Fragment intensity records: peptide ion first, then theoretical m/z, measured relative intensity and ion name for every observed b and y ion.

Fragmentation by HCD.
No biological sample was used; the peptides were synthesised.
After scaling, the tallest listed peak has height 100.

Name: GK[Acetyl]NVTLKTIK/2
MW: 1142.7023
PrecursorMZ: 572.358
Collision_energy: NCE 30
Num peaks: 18
147.1128 34 y1+
228.1343 73 b2+
260.1969 8 y2+
342.1772 38 b3+
361.2445 18 y3+
441.2456 16 b4+
442.7636 2 b8++
458.7949 12 y8++
489.3395 16 y4+
542.2933 3 b5+
543.8477 14 y9++
602.4236 14 y5+
655.3774 6 b6+
703.4713 63 y6+
802.5397 32 y7+
884.5200 15 b8+
916.5826 100 y8+
997.6041 9 b9+

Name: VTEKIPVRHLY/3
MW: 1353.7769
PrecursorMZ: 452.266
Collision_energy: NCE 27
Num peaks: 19
182.0812 20 y1+
201.1234 13 b2+
295.1652 8 y2+
392.7269 14 y6++
432.2242 2 y3+
449.2689 6 y7++
458.2609 2 b4+
462.2873 2 b8++
513.3163 15 y8++
530.8167 34 b9++
571.3450 6 b5+
577.8376 42 y9++
587.3588 25 b10++
588.3253 6 y4+
628.3615 99 y10++
687.3937 3 y5+
784.4464 100 y6+
897.5305 16 y7+
1025.6255 3 y8+

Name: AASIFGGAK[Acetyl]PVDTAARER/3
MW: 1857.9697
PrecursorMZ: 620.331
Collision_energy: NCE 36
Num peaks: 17
143.0815 11 b2+
175.1190 8 y1+
230.1135 16 b3+
343.1976 1 b4+
352.1959 11 y6++
507.7700 23 y9++
592.8228 9 y10++
628.3413 5 y11++
656.8521 22 y12++
685.3628 82 y13++
703.3846 20 y6+
758.8970 100 y14++
815.4390 8 y15++
818.4115 1 y7+
858.9550 13 y16++
917.4799 1 y8+
1014.5327 14 y9+

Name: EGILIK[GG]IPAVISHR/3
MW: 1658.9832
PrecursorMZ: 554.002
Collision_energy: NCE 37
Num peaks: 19
175.1190 10 y1+
187.0713 10 b2+
256.6506 2 y4++
300.1554 13 b3+
306.1848 1 y5++
312.1779 3 y2+
390.2298 12 y7++
399.2099 18 y3+
413.2395 6 b4+
512.2939 28 y4+
526.3235 2 b5+
567.8408 2 y9++
611.3624 23 y5+
624.3828 2 y10++
682.3995 19 y6+
768.4614 4 b6+
779.4523 100 y7+
892.5363 12 y8+
1134.6742 3 y9+

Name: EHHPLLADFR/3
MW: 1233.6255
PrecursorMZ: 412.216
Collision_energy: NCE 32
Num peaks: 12
175.1190 10 y1+
267.1088 9 b2+
307.6559 2 b5++
322.1874 100 y2+
404.1677 21 b3+
437.2143 13 y3+
501.2205 2 b4+
508.2514 28 y4+
614.3045 6 b5+
621.3355 29 y5+
734.4196 7 y6+
831.4723 4 y7+

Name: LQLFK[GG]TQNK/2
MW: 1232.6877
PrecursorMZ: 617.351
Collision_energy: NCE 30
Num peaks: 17
147.1128 5 y1+
242.1499 97 b2+
261.1557 13 y2+
355.2340 18 b3+
366.7036 2 y5++
389.2143 9 y3+
440.2378 4 y6++
490.2620 33 y4+
496.7798 10 y7++
502.3024 1 b4+
560.8091 5 y8++
732.3999 37 y5+
744.4403 3 b5+
879.4683 62 y6+
973.5466 1 b7+
992.5524 100 y7+
1120.6110 4 y8+

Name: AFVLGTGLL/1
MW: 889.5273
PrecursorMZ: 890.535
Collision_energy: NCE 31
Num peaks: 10
219.1128 68 b2+
245.1860 8 y2+
302.2074 5 y3+
318.1812 100 b3+
431.2653 11 b4+
488.2867 10 b5+
573.3607 13 y6+
589.3344 6 b6+
646.3559 13 b7+
759.4399 4 b8+

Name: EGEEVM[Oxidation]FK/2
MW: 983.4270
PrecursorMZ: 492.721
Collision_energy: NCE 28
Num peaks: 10
147.1128 24 y1+
187.0713 13 b2+
270.6461 3 y4++
294.1812 64 y2+
316.1139 5 b3+
441.2166 100 y3+
540.2850 63 y4+
669.3276 47 y5+
798.3702 12 y6+
855.3917 13 y7+

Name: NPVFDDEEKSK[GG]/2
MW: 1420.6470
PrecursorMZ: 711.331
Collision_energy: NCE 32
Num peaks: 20
212.1030 30 b2+
261.1557 13 y1+
311.1714 61 b3+
348.1878 21 y2+
458.2398 5 b4+
476.2827 29 y3+
556.2487 5 y8++
573.2667 2 b5+
605.3253 16 y4+
605.7830 1 y9++
654.3093 21 y10++
688.2937 2 b6+
734.3679 13 y5+
817.3363 1 b7+
849.3948 28 y6+
964.4218 51 y7+
1111.4902 100 y8+
1161.5059 2 b10+
1210.5586 19 y9+
1307.6113 2 y10+

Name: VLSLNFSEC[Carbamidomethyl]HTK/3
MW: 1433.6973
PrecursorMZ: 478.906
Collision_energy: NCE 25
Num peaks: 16
147.1128 2 y1+
213.1598 19 b2+
248.1605 4 y2+
300.1918 2 b3+
381.1660 1 y6++
385.2194 2 y3+
454.7002 3 y7++
511.7216 22 y8++
545.2501 5 y4+
568.2637 11 y9++
611.7797 100 y10++
668.3217 33 y11++
674.2927 6 y5+
761.3246 18 y6+
908.3931 11 y7+
1022.4360 13 y8+

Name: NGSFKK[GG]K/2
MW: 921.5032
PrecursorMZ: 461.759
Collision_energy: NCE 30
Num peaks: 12
147.1128 46 y1+
172.0717 29 b2+
259.1037 9 b3+
332.7107 7 y4++
376.2267 50 y5++
389.2507 32 y2+
404.7374 100 y6++
517.3456 24 y3+
664.4141 41 y4+
751.4461 30 y5+
776.4050 8 b6+
808.4676 29 y6+

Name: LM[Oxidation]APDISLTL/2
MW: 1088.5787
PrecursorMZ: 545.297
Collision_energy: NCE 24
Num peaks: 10
132.1019 48 y1+
233.1496 100 y2+
261.1267 8 b2+
332.1638 7 b3+
346.2336 6 y3+
544.2436 6 b5+
657.3276 26 b6+
744.3597 33 b7+
857.4437 62 b8+
958.4914 10 b9+